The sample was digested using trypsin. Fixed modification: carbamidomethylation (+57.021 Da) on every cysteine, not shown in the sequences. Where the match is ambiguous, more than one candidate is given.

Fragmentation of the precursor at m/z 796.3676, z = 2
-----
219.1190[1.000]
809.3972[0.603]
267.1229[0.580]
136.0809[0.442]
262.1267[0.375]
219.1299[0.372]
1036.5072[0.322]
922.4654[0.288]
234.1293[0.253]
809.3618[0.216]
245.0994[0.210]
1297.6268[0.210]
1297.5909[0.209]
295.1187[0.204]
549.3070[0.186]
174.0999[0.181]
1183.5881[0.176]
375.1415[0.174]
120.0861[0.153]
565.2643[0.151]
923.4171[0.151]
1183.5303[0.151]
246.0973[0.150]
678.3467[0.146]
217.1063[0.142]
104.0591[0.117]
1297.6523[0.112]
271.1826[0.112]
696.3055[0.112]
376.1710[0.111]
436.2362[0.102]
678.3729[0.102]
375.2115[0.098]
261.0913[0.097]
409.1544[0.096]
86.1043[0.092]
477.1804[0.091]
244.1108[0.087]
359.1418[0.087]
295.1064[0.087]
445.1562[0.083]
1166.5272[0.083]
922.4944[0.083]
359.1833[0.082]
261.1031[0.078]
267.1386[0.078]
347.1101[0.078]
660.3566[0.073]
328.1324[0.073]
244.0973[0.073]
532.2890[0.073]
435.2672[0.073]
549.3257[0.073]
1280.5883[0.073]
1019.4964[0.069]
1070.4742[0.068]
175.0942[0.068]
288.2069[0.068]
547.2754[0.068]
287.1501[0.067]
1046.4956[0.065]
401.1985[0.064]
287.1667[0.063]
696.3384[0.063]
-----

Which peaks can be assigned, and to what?
288.2069 -> y2, 435.2672 -> y3, 549.3070 -> y4, 678.3467 -> y5, 809.3972 -> y6, 922.4944 -> y7, 1036.5072 -> y8, 1183.5881 -> y9, 1297.6268 -> y10, 295.1064 -> b2, 409.1544 -> b3, 532.2890 -> y4-NH3, 660.3566 -> y5-H2O, 1019.4964 -> y8-NH3, 1280.5883 -> y10-NH3

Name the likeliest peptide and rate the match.
YMNFNLMENFRL (confidence 0.99)

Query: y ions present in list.
y2, y3, y4, y5, y6, y7, y8, y9 and y10.

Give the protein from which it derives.
Aconitate hydratase B (acnB, P56418, Helicobacter pylori), residues 841 to 852.

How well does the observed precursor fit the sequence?
The m/z calculates to 796.3734, so the error is -7.3 ppm.